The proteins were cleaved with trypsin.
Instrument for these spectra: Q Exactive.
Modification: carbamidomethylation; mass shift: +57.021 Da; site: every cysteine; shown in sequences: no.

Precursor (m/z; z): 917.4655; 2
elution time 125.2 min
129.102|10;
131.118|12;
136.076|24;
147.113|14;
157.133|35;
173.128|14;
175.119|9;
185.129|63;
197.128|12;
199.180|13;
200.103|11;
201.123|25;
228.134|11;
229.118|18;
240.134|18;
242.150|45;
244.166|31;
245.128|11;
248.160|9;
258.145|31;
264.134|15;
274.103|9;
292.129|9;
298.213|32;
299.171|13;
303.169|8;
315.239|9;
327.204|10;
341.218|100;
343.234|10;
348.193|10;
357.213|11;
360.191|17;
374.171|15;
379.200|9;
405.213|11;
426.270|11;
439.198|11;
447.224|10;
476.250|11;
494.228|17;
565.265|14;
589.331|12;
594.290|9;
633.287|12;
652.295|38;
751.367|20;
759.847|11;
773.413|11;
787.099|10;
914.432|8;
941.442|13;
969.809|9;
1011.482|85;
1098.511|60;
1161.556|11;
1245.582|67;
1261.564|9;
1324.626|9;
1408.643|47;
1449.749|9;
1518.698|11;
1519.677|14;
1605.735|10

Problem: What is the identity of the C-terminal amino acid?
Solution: Lysine, i.e. K.

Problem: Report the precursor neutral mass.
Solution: Taking the proton mass 1.00728 off the m/z and then multiplying by 2 gives 1832.916 Da.

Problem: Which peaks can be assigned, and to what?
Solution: 129.10 -> y1-H2O | 136.08 -> immonium Y | 147.11 -> y1 | 157.13 -> a2 | 185.13 -> b2 | 240.13 -> int VSA-H2O | 242.15 -> int IQ | 248.16 -> y2 | 258.15 -> int VSA | 264.13 -> int QY-CO | 274.10 -> int SAD | 292.13 -> int QY | 298.21 -> b3 | 360.19 -> int PYV | 379.20 -> y3 | 405.21 -> int IQY | 426.27 -> b4 | 439.20 -> int QYF | 447.22 -> int SPYV | 494.23 -> y4 | 565.27 -> y5 | 589.33 -> b5 | 633.29 -> int PYVSAD | 652.30 -> y6 | 751.37 -> y7 | 759.85 -> y13-H2O++ | 914.43 -> y8 | 1011.48 -> y9 | 1098.51 -> y10 | 1245.58 -> y11 | 1408.64 -> y12 | 1518.70 -> y13-H2O | 1519.68 -> y13-NH3

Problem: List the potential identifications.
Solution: ALIQYFSPYVSADMTK (prob. 90%)

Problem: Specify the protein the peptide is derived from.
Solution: COP9 signalosome complex subunit 1 (gps1, A0A8C4EWA7), residues 391 to 406.

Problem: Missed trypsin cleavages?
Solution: Missed cleavages: none.

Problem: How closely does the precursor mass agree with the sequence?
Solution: Calculated m/z: 917.4582; error: +7.9 ppm.

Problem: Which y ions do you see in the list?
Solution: y1, y2, y3, y4, y5, y6, y7, y8, y9, y10, y11 and y12.